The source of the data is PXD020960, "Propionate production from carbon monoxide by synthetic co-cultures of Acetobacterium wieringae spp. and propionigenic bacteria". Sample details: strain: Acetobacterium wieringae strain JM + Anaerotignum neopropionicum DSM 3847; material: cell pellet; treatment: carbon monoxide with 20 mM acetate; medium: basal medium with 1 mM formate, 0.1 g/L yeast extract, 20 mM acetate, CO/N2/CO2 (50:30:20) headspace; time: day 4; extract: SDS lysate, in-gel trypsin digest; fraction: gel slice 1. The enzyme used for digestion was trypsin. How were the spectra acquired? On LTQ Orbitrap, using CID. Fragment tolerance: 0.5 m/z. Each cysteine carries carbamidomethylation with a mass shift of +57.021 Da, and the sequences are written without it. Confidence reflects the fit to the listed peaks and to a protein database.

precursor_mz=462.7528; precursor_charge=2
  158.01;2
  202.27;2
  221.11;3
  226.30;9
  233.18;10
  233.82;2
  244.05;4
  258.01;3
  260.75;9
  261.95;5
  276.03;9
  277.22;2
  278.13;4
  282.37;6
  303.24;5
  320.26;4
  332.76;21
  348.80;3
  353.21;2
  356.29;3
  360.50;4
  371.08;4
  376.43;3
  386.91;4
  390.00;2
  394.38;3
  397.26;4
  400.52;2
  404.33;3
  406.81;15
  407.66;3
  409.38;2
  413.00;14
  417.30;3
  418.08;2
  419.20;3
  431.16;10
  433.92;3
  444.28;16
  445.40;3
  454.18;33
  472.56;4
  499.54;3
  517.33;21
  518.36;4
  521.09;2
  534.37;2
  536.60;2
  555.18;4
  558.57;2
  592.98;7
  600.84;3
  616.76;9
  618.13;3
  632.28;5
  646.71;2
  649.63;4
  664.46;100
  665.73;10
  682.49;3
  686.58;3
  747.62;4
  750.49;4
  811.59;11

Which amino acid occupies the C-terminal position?
It is arginine (R).

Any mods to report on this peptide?
Yes, report oxidation on M3.

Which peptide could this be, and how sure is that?
1. LFM[Oxidation]LQTR	confident

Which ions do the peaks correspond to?
m/z 276.03: y2
m/z 404.33: y3
m/z 517.33: y4
m/z 664.46: y5
m/z 332.76: y5++
m/z 811.59: y6
m/z 750.49: b6
m/z 632.28: b5-NH3
m/z 233.18: a2
m/z 454.18: precursor-H2O++
m/z 518.36: y4 13C